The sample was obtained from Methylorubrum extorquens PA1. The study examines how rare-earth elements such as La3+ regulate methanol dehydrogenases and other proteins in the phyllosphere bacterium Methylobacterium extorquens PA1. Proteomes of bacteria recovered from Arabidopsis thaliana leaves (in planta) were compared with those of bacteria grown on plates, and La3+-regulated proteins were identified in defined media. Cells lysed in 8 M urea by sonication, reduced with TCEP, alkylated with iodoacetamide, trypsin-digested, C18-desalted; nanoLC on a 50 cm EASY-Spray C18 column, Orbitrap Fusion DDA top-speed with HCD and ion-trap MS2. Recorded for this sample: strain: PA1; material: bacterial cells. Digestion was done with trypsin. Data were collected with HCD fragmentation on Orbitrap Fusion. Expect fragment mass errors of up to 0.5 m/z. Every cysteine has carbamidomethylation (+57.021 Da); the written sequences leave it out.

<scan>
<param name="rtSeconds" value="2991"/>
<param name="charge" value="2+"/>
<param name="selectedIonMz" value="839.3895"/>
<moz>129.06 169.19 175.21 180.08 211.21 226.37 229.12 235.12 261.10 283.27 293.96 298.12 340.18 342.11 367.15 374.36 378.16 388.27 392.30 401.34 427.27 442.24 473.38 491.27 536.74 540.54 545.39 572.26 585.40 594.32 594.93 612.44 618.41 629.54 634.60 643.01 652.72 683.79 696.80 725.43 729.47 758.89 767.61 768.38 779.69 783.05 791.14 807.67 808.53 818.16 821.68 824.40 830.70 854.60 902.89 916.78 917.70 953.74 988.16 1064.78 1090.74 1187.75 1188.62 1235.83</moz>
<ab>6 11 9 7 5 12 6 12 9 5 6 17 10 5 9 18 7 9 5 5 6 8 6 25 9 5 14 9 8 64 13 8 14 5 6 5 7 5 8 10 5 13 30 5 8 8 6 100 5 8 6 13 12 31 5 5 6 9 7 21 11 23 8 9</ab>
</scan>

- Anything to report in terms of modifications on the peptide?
  Yes, list oxidation on M2.

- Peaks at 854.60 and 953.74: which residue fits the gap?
  With a residue mass of 99.07, valine (V) matches the gap of 99.14.

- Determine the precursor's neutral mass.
  Evaluating 2 × (m/z − 1.00728) gives 1676.764 Da.

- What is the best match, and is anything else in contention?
  IM(ox)DDPHVGTITFCR
ID confidence: 99%

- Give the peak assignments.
  y_1: 175.21
b_2: 261.10
b_4-H2O: 473.38
b_4: 491.27
y_10++: 594.32
b_6: 725.43
y_13++: 783.05
b_7: 824.40
precursor-H2O++: 830.70
y_7: 854.60
y_8: 953.74
y_9: 1090.74
y_10: 1187.75
y_10 iso1: 1188.62

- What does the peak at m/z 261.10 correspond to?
  What appears at m/z 261.10 is b_2, namely the first 2 residues (IM), charge 1+.